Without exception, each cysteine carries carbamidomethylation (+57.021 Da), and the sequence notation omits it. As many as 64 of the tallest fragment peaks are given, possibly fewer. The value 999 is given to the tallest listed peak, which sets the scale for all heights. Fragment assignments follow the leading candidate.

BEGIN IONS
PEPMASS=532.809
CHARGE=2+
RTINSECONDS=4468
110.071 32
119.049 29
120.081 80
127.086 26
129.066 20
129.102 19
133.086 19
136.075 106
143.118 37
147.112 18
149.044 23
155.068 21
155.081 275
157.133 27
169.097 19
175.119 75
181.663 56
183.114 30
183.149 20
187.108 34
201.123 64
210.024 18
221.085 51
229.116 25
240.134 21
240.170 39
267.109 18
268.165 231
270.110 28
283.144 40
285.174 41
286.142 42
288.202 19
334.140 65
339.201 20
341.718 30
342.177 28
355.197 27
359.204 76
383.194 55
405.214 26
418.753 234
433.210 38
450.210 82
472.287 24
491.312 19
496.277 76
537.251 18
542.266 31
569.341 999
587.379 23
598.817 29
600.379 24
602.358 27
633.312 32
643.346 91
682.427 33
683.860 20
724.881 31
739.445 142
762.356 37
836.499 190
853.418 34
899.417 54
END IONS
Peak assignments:
ion	m/z
y1 +R	175.119
y3 +PS	359.204
y4 +L	472.287
y5 +P	569.341
y5++	285.174
y6 +L	682.427
y6++	341.718
y7 +G	739.445
y8 +P	836.499
y8++	418.753
b2 +LD	229.116
b4 +PG	383.194
b5 +L	496.277
y3-NH3	342.177
a2	201.123
a4	355.197
internal PG-CO	127.086
internal PG	155.081
internal PGL	268.165
internal DPG	270.110
Best hit: LDPGLPLPSR (prob. 0.99)
Modified residues: none | Theoretical neutral mass: 1063.6026 Da | Matched intensity: 64% | Bond coverage: 7 of 9 | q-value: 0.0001 | From protein: Deoxyuridine 5'-triphosphate nucleotidohydrolase (dut, P9WNS5) | Observed mass: 1063.603 Da | Order not fixed by the main ion series: L1-D2, P8-S9

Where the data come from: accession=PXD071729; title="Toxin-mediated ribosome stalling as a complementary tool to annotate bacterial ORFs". Material from Mycobacterium tuberculosis H37Rv was analysed. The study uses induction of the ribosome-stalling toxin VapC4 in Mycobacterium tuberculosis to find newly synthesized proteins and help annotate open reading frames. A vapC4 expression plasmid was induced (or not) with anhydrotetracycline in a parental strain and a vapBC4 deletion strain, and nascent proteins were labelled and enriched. The digestion used trypsin. MS used: Orbitrap Eclipse.